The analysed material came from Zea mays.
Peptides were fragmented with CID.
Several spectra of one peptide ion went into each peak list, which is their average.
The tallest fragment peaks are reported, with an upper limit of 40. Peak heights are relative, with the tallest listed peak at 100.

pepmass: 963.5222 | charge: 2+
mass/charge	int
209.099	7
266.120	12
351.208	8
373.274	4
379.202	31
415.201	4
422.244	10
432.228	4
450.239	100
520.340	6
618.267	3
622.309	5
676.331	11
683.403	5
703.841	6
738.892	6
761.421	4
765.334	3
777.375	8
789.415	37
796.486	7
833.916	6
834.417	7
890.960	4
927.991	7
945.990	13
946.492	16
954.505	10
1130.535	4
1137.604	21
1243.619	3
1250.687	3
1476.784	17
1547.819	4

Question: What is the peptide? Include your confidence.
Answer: {"AHGLAPEIPEDLYFLIK": "firm, 99%"}

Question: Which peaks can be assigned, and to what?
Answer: 209.10 -> b2, 266.12 -> b3, 351.21 -> a4, 373.27 -> y3, 379.20 -> b4, 422.24 -> a5, 432.23 -> b5-H2O, 450.24 -> b5, 520.34 -> y4, 618.27 -> PEDLY internal, 622.31 -> b12++, 676.33 -> b7, 683.40 -> y5, 703.84 -> b13++, 738.89 -> y12++, 761.42 -> a8, 765.33 -> PEDLYF internal, 777.38 -> b14++, 789.42 -> b8, 796.49 -> y6, 833.92 -> b15++, 834.42 -> b15++ isotope, 927.99 -> y16++, 954.51 -> prec-H2O++, 1130.54 -> b11, 1137.60 -> y9, 1243.62 -> b12, 1250.69 -> y10, 1476.78 -> y12, 1547.82 -> y13

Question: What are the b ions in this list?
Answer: b2, b3, b4, b5, b7, b8, b11, b12, b13, b14 and b15.